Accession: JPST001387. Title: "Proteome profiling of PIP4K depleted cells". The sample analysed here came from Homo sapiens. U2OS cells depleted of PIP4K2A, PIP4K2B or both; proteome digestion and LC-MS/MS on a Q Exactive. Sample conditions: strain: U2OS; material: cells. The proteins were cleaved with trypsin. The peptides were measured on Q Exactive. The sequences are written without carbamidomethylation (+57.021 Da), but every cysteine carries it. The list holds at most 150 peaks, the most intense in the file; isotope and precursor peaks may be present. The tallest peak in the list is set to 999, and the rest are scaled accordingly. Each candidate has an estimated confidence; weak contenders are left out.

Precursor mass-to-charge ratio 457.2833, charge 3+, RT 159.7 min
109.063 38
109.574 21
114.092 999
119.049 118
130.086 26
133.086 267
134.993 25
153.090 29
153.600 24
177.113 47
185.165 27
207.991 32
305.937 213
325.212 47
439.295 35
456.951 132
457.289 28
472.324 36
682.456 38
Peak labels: 682.456: b(6), 130.086: y(1)-NH3
Interpretation: LLRVLSVEAIEK
Assignment confidence: tentative
Also possible: none